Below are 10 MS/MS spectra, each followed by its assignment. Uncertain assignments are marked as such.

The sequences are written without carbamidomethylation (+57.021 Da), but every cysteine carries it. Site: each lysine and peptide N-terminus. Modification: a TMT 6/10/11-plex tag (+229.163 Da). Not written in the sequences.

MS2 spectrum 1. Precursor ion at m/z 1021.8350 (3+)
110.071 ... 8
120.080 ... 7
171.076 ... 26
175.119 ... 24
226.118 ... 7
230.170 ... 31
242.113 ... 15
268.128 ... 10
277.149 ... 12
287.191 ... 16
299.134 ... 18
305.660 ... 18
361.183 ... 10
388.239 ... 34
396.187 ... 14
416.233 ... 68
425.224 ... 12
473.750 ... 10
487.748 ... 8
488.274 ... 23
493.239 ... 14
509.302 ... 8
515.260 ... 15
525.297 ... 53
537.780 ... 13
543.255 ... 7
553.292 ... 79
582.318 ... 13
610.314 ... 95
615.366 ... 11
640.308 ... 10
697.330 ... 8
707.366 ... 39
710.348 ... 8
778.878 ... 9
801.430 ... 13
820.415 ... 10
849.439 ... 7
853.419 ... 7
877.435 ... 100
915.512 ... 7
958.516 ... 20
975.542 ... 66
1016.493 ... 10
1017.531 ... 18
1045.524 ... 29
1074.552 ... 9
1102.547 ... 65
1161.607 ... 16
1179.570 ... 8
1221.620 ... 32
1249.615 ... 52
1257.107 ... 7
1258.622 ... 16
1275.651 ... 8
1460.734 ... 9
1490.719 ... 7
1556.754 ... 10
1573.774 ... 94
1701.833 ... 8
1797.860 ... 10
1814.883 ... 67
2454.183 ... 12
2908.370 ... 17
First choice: no peptide assigned

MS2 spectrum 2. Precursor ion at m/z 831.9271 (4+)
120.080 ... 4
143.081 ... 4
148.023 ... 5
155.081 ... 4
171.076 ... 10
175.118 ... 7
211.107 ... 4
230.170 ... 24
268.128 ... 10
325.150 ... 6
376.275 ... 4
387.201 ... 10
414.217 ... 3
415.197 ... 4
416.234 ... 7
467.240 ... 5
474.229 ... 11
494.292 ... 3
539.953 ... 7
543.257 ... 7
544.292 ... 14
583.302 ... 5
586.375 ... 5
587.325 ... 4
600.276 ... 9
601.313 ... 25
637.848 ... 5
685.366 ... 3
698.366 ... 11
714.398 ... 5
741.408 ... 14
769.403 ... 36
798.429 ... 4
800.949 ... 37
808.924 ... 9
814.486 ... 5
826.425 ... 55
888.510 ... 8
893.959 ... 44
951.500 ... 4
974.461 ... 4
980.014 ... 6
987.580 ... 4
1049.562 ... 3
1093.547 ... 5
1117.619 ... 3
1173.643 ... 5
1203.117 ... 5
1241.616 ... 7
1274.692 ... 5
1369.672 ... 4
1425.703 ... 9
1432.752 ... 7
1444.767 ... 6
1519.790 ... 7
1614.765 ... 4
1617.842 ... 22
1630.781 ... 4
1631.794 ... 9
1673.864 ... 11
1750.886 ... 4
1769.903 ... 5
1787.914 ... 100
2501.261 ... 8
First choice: GEQGPAGPP[Oxidation]GFQGLP[Oxidation]GPSGTTGEVGKP[Oxidation]GER
Est. probability: 70%
Competing matches: n/a
Annotated peaks: imm(F) 120.080, int(P[Oxidation]G-CO) 143.081, int(GP) 155.081, int(P[Oxidation]G) 171.076, y1+ 175.118, int(PP[Oxidation]) 211.107, tag ion 230.170, int(GPP[Oxidation]) 268.128, int(GPP[Oxidation]G) 325.150, int(PP[Oxidation]GF) 415.197, b2+ 416.234, y4+ 474.229, y7++ 494.292, int(PP[Oxidation]GFQ) 543.257, b3+ 544.292, b4-H2O+ 583.302, y9++ 587.325, int(PP[Oxidation]GFQG) 600.276, b4+ 601.313, y10++ 637.848, b5+ 698.366, a6+ 741.408, b6+ 769.403, a7+ 798.429, y14++ 808.924, b7+ 826.425, y6+ 888.510, y16++ 893.959, y7+ 987.580, b10+ 1093.547, y9+ 1173.643, y23-NH3++ 1241.616, y10+ 1274.692, b13+ 1425.703, y12+ 1432.752, y13+ 1519.790, y15+ 1673.864

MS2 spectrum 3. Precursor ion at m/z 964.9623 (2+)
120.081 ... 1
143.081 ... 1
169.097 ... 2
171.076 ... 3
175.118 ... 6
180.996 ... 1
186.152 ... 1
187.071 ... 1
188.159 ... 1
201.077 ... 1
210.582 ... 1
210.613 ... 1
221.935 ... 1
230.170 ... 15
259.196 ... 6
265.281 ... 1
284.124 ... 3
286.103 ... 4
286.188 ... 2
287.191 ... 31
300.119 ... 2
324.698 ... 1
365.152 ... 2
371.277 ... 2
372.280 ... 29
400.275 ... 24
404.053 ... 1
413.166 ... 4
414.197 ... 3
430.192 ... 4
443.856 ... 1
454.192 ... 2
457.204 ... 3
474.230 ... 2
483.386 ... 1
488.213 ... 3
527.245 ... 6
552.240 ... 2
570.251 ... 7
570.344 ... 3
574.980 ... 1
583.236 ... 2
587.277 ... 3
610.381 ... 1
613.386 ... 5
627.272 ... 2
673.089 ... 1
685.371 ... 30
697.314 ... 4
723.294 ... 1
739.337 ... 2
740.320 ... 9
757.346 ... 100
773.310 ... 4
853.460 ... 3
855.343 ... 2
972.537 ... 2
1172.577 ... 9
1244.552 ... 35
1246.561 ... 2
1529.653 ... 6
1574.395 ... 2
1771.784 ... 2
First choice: GIP[Oxidation]GDPAFGDP[Oxidation]GP[Oxidation]P[Oxidation]GER
Est. probability: 75%
Competing matches: n/a
Annotated peaks: imm(F) 120.081, int(P[Oxidation]G-CO) 143.081, int(PA) 169.097, int(P[Oxidation]G) 171.076, y1+ 175.118, int(GE) 187.071, tag ion 230.170, a1+ 259.196, int(DPA) 284.124, int(P[Oxidation]GD) 286.103, b1+ 287.191, int(P[Oxidation]GE) 300.119, a2+ 372.280, b2+ 400.275, int(P[Oxidation]P[Oxidation]GE) 413.166, int(P[Oxidation]GDPA) 454.192, y4-NH3+ 457.204, y4+ 474.230, int(PAFGD) 488.213, y5-NH3+ 570.251, b4+ 570.344, int(P[Oxidation]GP[Oxidation]P[Oxidation]GE) 583.236, y5+ 587.277, y6-NH3+ 627.272, b5+ 685.371, y7-H2O+ 739.337, y7-NH3+ 740.320, y7+ 757.346, b7+ 853.460, y8-NH3+ 855.343, b10+ 1172.577, y12+ 1244.552, y15+ 1529.653

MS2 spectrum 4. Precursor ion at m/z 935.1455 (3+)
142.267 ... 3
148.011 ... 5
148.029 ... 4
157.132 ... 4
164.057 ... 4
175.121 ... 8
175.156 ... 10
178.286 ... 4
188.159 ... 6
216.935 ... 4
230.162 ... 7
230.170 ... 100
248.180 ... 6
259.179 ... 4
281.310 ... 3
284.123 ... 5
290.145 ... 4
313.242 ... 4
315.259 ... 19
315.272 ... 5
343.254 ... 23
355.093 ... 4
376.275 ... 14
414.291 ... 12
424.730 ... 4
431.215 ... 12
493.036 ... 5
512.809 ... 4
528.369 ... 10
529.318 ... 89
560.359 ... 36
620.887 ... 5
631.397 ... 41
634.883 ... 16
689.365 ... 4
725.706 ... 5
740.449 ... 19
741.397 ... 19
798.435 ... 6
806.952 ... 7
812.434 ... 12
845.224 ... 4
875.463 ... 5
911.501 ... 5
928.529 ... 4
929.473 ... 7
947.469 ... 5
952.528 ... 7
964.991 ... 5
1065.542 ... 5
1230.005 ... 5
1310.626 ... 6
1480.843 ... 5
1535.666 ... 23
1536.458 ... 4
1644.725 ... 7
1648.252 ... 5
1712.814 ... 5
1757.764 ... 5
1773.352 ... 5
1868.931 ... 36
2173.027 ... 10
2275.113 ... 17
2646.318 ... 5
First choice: IADPDAVKPDDW[Dioxidation]DEDAPSK
Est. probability: 90%
Competing matches: n/a
Calculated monoisotopic mass: 2802.4168 Da
Cleavages seen: 13 of 18
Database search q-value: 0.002
Annotated peaks: tag ion 230.170, int(ADP) 284.123, a1+ 315.259, b1+ 343.254, y1+ 376.275, b2+ 414.291, int(AVK) 528.369, b3+ 529.318, y3+ 560.359, y4+ 631.397, b8++ 634.883, int(PDAVK) 740.449, b5+ 741.397, b11++ 798.435, b6+ 812.434, y6+ 875.463, b7+ 911.501, prec-NH3+++ 929.473, b13++ 964.991, b10+ 1480.843, y11+ 1535.666, b15+ 2173.027, y16+ 2275.113

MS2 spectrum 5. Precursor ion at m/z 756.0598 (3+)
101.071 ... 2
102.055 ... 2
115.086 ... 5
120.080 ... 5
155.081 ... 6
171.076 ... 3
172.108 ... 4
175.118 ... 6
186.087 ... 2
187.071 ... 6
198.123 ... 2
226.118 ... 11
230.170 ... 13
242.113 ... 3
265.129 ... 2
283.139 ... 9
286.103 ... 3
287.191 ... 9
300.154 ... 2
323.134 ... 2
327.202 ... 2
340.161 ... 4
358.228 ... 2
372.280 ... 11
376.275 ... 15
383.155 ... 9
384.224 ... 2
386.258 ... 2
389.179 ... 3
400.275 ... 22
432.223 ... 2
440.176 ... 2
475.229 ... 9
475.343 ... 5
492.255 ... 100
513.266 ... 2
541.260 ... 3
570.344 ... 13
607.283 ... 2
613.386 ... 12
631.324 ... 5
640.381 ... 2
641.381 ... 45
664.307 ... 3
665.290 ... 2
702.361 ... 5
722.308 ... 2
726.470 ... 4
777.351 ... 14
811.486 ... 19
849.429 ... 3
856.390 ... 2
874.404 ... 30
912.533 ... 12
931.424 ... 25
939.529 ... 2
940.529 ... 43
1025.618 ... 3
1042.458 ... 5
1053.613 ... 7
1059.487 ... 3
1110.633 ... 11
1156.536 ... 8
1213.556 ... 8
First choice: GLP[Oxidation]GALGEIGPQGPP[Oxidation]GDP[Oxidation]GFR
Est. probability: 75%
Competing matches: n/a
Annotated peaks: imm(Q) 101.071, imm(E) 102.055, imm(F) 120.080, int(GP) 155.081, int(P[Oxidation]G) 171.076, y1+ 175.118, int(QG) 186.087, int(GE) 187.071, int(PQ-CO) 198.123, int(PQ) 226.118, tag ion 230.170, int(P[Oxidation]GA) 242.113, int(GPQ) 283.139, int(P[Oxidation]GD) 286.103, b1+ 287.191, int(LGE) 300.154, int(GPQG) 340.161, a2+ 372.280, int(PP[Oxidation]GD) 383.155, y7++ 389.179, b2+ 400.275, y4-NH3+ 475.229, y4+ 492.255, int(P[Oxidation]GALGE) 541.260, b4+ 570.344, y5+ 607.283, a5+ 613.386, b5+ 641.381, y6+ 664.307, y7+ 777.351, b7+ 811.486, y8-H2O+ 856.390, y8+ 874.404, a8+ 912.533, y9+ 931.424, b8+ 940.529, a9+ 1025.618, y10-NH3+ 1042.458, b9+ 1053.613, y10+ 1059.487, b10+ 1110.633, y11+ 1156.536, y12+ 1213.556

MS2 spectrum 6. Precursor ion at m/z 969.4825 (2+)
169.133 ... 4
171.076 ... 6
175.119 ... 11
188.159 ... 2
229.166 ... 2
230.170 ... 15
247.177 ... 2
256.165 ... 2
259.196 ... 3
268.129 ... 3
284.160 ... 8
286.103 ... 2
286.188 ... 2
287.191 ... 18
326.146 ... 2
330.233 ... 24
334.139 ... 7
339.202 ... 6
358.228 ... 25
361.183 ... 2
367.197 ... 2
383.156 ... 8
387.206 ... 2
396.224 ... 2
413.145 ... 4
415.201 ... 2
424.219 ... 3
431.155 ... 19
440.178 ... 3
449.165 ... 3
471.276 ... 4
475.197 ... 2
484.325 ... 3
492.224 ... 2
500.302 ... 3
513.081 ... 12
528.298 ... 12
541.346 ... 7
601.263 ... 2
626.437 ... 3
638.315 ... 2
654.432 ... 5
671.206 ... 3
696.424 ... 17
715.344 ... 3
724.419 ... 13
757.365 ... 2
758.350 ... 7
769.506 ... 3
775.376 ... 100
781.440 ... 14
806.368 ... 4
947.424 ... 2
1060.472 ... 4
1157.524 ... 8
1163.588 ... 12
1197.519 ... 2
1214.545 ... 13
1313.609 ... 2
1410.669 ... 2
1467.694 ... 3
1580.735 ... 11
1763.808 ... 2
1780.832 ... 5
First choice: GAP[Oxidation]GPVGPP[Oxidation]GDP[Oxidation]GLMGER
Est. probability: 75%
Competing matches: n/a
Annotated peaks: int(P[Oxidation]G) 171.076, y1+ 175.119, tag ion 230.170, a1+ 259.196, int(P[Oxidation]GP) 268.129, int(P[Oxidation]GL) 284.160, int(P[Oxidation]GD) 286.103, b1+ 287.191, a2+ 330.233, b2+ 358.228, y3+ 361.183, int(P[Oxidation]GPV) 367.197, int(PP[Oxidation]GD) 383.156, int(P[Oxidation]GLM) 415.201, int(P[Oxidation]GPVG) 424.219, b3+ 471.276, y4-NH3+ 475.197, y4+ 492.224, a4+ 500.302, b4+ 528.298, int(P[Oxidation]GLMGE) 601.263, a6+ 696.424, b6+ 724.419, y7-H2O+ 757.365, y7-NH3+ 758.350, y7+ 775.376, b7+ 781.440, y9+ 947.424, y10+ 1060.472, y11+ 1157.524, b11+ 1163.588, y12-NH3+ 1197.519, y12+ 1214.545, y13+ 1313.609, y14+ 1410.669, y15+ 1467.694, y16+ 1580.735

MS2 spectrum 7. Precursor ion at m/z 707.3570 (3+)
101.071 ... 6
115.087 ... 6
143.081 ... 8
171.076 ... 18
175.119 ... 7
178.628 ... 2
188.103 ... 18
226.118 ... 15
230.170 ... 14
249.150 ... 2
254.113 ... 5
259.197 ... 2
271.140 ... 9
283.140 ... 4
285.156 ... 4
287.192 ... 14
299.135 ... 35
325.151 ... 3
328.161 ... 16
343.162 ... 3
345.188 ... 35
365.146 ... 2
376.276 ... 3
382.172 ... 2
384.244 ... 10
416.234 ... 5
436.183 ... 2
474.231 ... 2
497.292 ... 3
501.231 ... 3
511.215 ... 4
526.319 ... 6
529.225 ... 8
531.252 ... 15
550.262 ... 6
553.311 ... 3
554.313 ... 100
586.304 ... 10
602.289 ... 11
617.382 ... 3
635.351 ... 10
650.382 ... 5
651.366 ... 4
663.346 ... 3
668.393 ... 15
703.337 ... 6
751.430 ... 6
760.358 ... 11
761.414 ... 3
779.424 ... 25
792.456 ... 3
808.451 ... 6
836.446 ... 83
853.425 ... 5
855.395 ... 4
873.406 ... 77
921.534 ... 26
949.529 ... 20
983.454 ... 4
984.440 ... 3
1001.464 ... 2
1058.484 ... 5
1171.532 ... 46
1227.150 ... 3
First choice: GPP[Oxidation]GPQGLP[Oxidation]GQP[Oxidation]GTAGEP[Oxidation]GR
Est. probability: 75%
Competing matches: n/a
Annotated peaks: imm(Q) 101.071, int(P[Oxidation]G-CO) 143.081, int(P[Oxidation]G) 171.076, y1+ 175.119, int(PQ) 226.118, tag ion 230.170, a1+ 259.197, int(GPQ) 283.140, b1+ 287.192, int(P[Oxidation]GQ) 299.135, y3-NH3+ 328.161, int(P[Oxidation]GTA) 343.162, y3+ 345.188, b2+ 384.244, y4+ 474.231, b3+ 497.292, y10++ 501.231, a4+ 526.319, int(P[Oxidation]GTAGE) 529.225, y5+ 531.252, int(PP[Oxidation]GPQG) 550.262, b4+ 554.313, y6+ 602.289, b5+ 651.366, y7+ 703.337, a6+ 751.430, y8+ 760.358, b6-H2O+ 761.414, b6+ 779.424, a7+ 808.451, b7+ 836.446, y9-H2O+ 855.395, y9+ 873.406, a8+ 921.534, b8+ 949.529, y10-H2O+ 983.454, y10-NH3+ 984.440, y10+ 1001.464, y11+ 1058.484, y12+ 1171.532

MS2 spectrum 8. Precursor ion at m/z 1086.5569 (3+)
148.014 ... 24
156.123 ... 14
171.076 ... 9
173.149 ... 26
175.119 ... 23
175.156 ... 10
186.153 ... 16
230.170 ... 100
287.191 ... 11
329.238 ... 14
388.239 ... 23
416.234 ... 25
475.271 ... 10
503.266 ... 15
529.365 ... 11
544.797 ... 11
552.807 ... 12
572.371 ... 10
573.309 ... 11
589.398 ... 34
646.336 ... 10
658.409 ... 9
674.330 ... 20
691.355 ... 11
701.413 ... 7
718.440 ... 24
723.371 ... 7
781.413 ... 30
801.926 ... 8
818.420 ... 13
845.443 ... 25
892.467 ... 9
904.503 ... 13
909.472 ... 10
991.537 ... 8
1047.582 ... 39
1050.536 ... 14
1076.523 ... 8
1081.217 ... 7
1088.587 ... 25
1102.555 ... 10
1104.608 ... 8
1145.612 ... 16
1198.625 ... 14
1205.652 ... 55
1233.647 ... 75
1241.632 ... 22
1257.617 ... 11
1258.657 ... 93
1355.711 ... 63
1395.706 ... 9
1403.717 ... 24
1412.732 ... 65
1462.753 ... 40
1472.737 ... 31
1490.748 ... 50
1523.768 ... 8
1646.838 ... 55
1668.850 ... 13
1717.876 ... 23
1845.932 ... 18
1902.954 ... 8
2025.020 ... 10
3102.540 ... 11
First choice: unknown

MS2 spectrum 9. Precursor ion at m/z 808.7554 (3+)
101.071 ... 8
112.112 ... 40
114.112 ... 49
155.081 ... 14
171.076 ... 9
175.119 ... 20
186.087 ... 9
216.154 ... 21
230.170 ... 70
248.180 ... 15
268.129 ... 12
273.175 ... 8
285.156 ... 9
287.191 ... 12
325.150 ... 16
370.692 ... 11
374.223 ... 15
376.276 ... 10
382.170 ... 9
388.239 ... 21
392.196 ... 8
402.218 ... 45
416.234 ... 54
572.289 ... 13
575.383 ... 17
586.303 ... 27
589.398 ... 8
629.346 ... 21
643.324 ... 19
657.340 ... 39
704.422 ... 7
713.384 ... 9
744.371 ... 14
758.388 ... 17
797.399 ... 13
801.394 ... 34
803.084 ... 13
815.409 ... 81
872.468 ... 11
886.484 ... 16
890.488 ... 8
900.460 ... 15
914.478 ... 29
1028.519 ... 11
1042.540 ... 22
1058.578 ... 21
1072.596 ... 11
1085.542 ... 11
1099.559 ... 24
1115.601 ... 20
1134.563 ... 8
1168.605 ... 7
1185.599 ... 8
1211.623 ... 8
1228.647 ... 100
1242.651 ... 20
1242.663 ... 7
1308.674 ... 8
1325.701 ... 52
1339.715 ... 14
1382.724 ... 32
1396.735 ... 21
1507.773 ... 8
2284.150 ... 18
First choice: GEP[Oxidation]GSVGAQGPPGPSGEEGKR
Est. probability: 35%
Competing matches: n/a
Annotated peaks: imm(Q) 101.071, y1+ 175.119, tag ion 230.170, b1+ 287.191, a2+ 388.239, b2+ 416.234, b4+ 586.303, y3+ 589.398, prec-NH3+++ 803.084, a8+ 872.468, b8+ 900.460, b9+ 1028.519, b10+ 1085.542, y10+ 1242.663, y11+ 1339.715, y12+ 1396.735, y13-NH3+ 1507.773

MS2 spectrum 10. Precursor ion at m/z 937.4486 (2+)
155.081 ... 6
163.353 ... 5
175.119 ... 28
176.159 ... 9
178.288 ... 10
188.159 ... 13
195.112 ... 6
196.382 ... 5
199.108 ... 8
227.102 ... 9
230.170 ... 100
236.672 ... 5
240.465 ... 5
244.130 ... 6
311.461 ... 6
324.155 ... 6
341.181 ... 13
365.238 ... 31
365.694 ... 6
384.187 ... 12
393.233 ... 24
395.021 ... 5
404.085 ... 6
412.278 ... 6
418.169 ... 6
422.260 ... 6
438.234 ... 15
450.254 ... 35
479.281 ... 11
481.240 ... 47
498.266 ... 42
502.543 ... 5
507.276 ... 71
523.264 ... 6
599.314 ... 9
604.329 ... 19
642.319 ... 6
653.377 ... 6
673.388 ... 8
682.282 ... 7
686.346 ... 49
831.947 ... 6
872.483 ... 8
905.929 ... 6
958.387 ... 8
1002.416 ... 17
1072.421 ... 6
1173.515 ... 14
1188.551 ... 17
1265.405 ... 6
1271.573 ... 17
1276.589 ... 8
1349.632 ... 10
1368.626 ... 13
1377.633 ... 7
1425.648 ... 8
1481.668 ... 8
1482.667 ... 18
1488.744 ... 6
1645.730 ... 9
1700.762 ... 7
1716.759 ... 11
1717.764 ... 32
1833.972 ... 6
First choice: YGGPPPGW[Dioxidation]DSTPPER
Est. probability: 85%
Competing matches: n/a
Calculated monoisotopic mass: 1872.8845 Da
Cleavages seen: 9 of 14
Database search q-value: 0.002
Annotated peaks: int(GP) 155.081, y1+ 175.119, int(PP) 195.112, int(TP) 199.108, int(PE) 227.102, tag ion 230.170, int(PPE) 324.155, a1+ 365.238, y3-NH3+ 384.187, b1+ 393.233, a2+ 422.260, b2+ 450.254, a3+ 479.281, y4-NH3+ 481.240, y4+ 498.266, b3+ 507.276, y5+ 599.314, b4+ 604.329, int(PPPGW[Dioxidation]D) 682.282, y6+ 686.346, y8-NH3+ 1002.416, y10+ 1173.515, b9+ 1188.551, y14+ 1481.668

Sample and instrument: The sample was sourced from Mus musculus. Enzyme used for proteolysis: trypsin. MS instrument: Orbitrap Fusion Lumos.